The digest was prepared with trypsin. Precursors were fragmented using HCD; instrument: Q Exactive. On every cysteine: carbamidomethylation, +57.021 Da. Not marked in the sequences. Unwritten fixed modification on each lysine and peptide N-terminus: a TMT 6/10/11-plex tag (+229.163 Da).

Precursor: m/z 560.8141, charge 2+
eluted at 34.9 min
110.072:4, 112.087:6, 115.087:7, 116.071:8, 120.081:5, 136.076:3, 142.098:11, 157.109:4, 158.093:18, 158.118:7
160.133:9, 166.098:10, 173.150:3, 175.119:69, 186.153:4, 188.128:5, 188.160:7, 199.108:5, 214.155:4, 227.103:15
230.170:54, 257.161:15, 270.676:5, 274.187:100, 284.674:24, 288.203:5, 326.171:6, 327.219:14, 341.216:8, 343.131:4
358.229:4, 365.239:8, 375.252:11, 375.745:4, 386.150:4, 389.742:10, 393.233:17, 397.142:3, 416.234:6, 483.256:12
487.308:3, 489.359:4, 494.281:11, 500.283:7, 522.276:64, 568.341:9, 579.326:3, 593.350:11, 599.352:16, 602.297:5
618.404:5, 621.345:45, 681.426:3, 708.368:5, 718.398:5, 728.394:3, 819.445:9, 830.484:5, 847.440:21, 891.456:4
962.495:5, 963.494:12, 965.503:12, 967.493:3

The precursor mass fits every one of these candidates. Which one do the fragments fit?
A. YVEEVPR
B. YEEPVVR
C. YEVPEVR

C.

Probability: 0.99
Fragment matches: 112.09 (imm. R-NH3), 136.08 (imm. Y), 157.11 (y(1)-H2O), 158.09 (y(1)-NH3), 175.12 (y(1)), 199.11 (int. PE-CO), 227.10 (int. PE), 230.17 (cleaved tag), 257.16 (y(2)-NH3), 274.19 (y(2)), 326.17 (int. EVP), 365.24 (a(1)), 393.23 (b(1)), 483.26 (y(4)-NH3), 494.28 (a(2)), 500.28 (y(4)), 522.28 (b(2)), 593.35 (a(3)), 599.35 (y(5)), 621.35 (b(3)), 718.40 (b(4)), 728.39 (y(6)), 819.45 (a(5)), 847.44 (b(5))